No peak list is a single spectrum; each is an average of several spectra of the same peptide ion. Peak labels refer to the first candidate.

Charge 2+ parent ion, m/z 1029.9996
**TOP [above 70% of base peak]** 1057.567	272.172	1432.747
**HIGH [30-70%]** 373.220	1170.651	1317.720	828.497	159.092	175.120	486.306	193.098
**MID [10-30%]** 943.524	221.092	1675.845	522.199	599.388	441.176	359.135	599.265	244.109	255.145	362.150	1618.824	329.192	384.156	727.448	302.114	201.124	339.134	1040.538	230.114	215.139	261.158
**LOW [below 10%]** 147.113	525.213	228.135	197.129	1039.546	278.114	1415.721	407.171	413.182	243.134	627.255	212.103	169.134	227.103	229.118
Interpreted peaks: 175.120 -> y1 | 272.172 -> y2 | 373.220 -> y3 | 486.306 -> y4 | 599.388 -> y5 | 727.448 -> y6 | 828.497 -> y7 | 943.524 -> y8 | 1057.567 -> y9 | 1170.651 -> y10 | 1317.720 -> y11 | 1432.747 -> y12 | 1618.824 -> y13 | 1675.845 -> y14 | 221.092 -> b2 | 384.156 -> b3 | 441.176 -> b4 | 627.255 -> b5 | 255.145 -> y2-NH3 | 1039.546 -> y9-H2O | 1040.538 -> y9-NH3 | 1415.721 -> y12-NH3 | 193.098 -> a2 | 413.182 -> a4 | 599.265 -> a5 | 197.129 -> int LT-H2O | 212.103 -> int TQ-H2O | 215.139 -> int LT | 228.135 -> int IN | 230.114 -> int TQ | 244.109 -> int GW | 261.158 -> int FI | 302.114 -> int WD | 359.135 -> int GWD | 407.171 -> int YGW | 522.199 -> int YGWD | 159.092 -> Imm-W
Ranked matches:
1. GYYGWDFINDTQILTPR, high
PTMs: none | Share of listed intensity explained: 90% | Protein match: Formate dehydrogenase H (fdhF, P07658) | Residues: 45-61 | Protein's organism: Escherichia coli

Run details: Biological source: Escherichia coli. Fragmentation was done with HCD.